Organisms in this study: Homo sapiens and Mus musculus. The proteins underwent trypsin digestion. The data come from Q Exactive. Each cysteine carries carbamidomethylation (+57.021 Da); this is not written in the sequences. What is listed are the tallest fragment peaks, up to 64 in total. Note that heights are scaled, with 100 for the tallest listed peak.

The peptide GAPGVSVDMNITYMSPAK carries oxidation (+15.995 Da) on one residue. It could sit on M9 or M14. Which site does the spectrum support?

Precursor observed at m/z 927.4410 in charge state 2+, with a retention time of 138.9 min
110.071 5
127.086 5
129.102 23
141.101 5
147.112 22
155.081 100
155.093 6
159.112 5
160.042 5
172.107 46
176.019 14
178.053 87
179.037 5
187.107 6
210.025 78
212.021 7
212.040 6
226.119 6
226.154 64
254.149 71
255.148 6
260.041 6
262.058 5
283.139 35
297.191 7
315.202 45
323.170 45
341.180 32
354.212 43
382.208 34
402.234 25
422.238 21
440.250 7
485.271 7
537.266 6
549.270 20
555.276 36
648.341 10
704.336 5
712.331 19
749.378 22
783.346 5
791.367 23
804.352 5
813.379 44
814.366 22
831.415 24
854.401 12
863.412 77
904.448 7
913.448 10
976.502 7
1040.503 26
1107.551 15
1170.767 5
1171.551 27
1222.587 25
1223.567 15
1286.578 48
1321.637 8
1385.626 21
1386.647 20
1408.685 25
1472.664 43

The modification is located at M14, i.e. GAPGVSVDMNITYM(ox)SPAK. With the modification on M14 there is a fit to y7+ at 813.379, b9+ at 814.366 and y9+ at 1040.503; with it on M9 there is not.

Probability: 99%
Ions assigned:
147.112,y1+
315.202,y3+
402.234,y4+
549.270,y5+
712.331,y6+
813.379,y7+
1040.503,y9+
1171.551,y10+
1286.578,y11+
1385.626,y12+
1472.664,y13+
863.412,y16++
226.119,b3+
283.139,b4+
382.208,b5+
814.366,b9+
129.102,y1-H2O+
297.191,y3-H2O+
485.271,y5-CH4SO+
749.378,y7-CH4SO+
976.502,y9-CH4SO+
1107.551,y10-CH4SO+
1321.637,y12-CH4SO+
831.415,y16-CH4SO++
854.401,y16-H2O++
354.212,a5+
254.149,internal PGV
341.180,internal PGVS
440.250,internal PGVSV
555.276,internal PGVSVD